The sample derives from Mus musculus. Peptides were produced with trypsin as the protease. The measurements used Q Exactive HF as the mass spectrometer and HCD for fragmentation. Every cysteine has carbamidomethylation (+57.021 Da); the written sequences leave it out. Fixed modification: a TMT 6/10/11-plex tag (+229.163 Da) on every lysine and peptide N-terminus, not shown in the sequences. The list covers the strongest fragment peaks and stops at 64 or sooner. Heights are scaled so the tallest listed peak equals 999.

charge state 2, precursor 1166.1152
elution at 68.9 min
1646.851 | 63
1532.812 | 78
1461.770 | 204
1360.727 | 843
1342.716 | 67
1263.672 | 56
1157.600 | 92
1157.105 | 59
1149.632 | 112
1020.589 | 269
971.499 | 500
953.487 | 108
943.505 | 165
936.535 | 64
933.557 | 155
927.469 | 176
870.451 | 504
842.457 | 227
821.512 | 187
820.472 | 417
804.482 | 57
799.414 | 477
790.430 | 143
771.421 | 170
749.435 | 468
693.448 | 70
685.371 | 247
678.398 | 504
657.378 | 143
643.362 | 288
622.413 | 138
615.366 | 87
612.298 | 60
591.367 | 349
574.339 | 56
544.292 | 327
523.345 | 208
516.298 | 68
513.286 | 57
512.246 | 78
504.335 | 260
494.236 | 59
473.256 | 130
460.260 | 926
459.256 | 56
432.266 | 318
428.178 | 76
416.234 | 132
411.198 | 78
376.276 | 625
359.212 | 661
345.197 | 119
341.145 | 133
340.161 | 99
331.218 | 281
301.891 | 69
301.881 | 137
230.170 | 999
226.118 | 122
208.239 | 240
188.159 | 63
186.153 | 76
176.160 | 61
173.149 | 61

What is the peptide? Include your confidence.
ETPQNATPNESLAASSQK (almost certain)

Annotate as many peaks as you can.
230.170: tag ion
460.260: b2
1360.727: y11
359.212: b1
376.276: y1
678.398: y4
870.451: b6
971.499: b7
799.414: b5
749.435: y5
820.472: y6
591.367: y3
432.266: a2
331.218: a1
1020.589: y8
504.335: y2
685.371: b4
842.457: a6
1461.770: y12
771.421: a5
943.505: a7
933.557: y7
657.378: a4
341.145: internal PNE
226.118: internal PQ
1149.632: y9
953.487: b7-18
340.161: internal PQN
1157.600: parent-17^2
411.198: internal PQNA
512.246: internal PQNAT
1532.812: y13
428.178: internal PNES
1342.716: y11-18
1646.851: y14
612.298: internal PNESLA
1157.105: parent-18^2
1263.672: y10
574.339: y3-17

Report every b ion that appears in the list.
b1, b2, b4, b5, b6 and b7.

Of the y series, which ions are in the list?
y1, y2, y3, y4, y5, y6, y7, y8, y9, y10, y11, y12, y13 and y14.

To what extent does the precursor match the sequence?
Using the theoretical m/z of 1166.1133, one obtains an error of +1.7 ppm.